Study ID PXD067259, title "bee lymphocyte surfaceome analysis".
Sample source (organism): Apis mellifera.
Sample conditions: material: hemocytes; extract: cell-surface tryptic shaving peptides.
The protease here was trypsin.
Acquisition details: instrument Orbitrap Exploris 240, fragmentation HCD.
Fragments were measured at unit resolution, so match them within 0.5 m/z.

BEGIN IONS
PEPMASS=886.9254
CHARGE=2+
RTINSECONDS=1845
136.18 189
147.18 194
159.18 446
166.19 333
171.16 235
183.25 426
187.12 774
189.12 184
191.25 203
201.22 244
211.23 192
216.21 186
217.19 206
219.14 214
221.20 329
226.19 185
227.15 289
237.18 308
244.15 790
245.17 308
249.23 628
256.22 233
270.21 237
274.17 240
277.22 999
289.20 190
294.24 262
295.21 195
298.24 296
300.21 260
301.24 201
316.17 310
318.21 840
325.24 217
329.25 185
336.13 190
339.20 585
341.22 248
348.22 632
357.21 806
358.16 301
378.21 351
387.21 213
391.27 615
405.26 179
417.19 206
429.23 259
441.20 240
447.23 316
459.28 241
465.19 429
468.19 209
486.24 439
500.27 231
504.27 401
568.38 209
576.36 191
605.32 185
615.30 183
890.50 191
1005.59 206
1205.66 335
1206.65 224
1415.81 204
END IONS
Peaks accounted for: 147.18 y1 | 294.24 y2 | 391.27 y3 | 576.36 y5 | 890.50 y8 | 1005.59 y9 | 1205.66 y11 | 1415.81 y13 | 244.15 b2 | 568.38 b5 | 226.19 b2-18 | 227.15 b2-17 | 341.22 b3-17 | 216.21 a2 | 1206.65 y11 M+1
Match: DQNPISLDANEGQPFK
Assignment confidence: very high, 99%
Chemical formula: C76H117N21O28 | Matched intensity: 21% | From protein: Neuroglian isoform X1 (411829, A0A7M7MKH7) | Neutral mass: 1771.836 Da